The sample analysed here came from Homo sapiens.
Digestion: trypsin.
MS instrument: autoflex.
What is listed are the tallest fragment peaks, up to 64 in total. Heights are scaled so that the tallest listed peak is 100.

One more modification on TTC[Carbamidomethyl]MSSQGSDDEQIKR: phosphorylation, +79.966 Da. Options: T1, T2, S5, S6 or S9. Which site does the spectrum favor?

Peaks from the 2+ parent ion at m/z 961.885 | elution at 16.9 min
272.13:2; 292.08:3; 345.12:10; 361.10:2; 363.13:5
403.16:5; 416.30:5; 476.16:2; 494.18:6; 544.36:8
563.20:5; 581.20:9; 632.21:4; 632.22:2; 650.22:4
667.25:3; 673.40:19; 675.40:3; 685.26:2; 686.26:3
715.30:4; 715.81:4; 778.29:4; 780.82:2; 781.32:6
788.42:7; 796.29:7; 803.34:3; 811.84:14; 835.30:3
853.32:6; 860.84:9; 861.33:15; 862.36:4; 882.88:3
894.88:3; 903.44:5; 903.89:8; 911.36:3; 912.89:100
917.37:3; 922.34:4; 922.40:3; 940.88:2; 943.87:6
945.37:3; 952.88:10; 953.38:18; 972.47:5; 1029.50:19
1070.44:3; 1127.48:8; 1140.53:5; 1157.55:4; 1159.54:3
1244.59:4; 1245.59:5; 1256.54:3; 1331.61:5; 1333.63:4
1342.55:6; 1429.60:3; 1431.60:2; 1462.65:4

S9 bears the modification, and the peptide is TTC[Carbamidomethyl]MSSQGS[Phospho]DDEQIKR. The evidence from b7 at 796.29, b8 at 853.32 and y9 at 1127.48 fits S9 and not S6. S9 accounts for b5 at 581.20, b7 at 796.29 and y9 at 1127.48, which S5 cannot do. Putting the modification on S9 matches b5 at 581.20, y14^2 at 860.84 and y9 at 1127.48; putting it on T2 does not.

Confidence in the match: very high
Assignments:
- 416.30: y3
- 544.36: y4
- 673.40: y5
- 788.42: y6
- 903.44: y7
- 1070.44: y8
- 1127.48: y9
- 1342.55: y11
- 1429.60: y12
- 715.30: y12^2
- 780.82: y13^2
- 860.84: y14^2
- 911.36: y15^2
- 363.13: b3
- 494.18: b4
- 581.20: b5
- 796.29: b7
- 853.32: b8
- 972.47: y8-H3PO4
- 1029.50: y9-H3PO4
- 1157.55: y10-H3PO4
- 1244.59: y11-H3PO4
- 1331.61: y12-H3PO4
- 1462.65: y13-H3PO4
- 811.84: y14-H3PO4^2
- 862.36: y15-H3PO4^2
- 345.12: b3-H2O
- 476.16: b4-H2O
- 563.20: b5-H2O
- 650.22: b6-H2O
- 778.29: b7-H2O
- 835.30: b8-H2O
- 922.34: b9-H3PO4
- 912.89: parent-H3PO4^2
- 952.88: parent-H2O^2
- 953.38: parent-NH3^2
- 292.08: internal C[Carbamidomethyl]M
- 861.33: y14^2 isotope
- 1245.59: y11-H3PO4 isotope